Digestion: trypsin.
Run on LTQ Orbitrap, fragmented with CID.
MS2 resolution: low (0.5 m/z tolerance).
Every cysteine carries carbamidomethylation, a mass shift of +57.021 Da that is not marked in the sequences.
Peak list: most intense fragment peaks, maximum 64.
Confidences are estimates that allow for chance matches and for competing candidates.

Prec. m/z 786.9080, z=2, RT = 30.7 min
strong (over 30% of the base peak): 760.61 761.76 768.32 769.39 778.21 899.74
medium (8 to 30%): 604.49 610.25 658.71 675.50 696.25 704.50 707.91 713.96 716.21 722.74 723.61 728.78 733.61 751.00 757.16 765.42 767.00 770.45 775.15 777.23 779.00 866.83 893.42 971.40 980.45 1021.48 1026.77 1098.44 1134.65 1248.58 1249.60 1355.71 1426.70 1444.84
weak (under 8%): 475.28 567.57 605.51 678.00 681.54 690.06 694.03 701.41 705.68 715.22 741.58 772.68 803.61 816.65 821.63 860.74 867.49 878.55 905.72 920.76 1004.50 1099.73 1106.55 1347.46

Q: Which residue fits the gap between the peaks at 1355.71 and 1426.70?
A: They sit 70.99 apart, and that matches alanine (A) (residue mass 71.04).

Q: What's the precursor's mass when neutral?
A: Applying (m/z − 1.00728) × 2 yields 1571.801 Da.

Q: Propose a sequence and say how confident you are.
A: KPVNLQCEETGVAK - 99%

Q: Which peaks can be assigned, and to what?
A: 475.28 [y5], 713.96 [b13++ or y13-H2O++], 778.21 [parent-H2O++], 893.42 [y8], 1004.50 [y9-NH3], 1021.48 [y9], 1098.44 [b9], 1134.65 [y10], 1248.58 [y11], 1249.60 [y11 13C], 1355.71 [b12], 1426.70 [b13], 1444.84 [y13]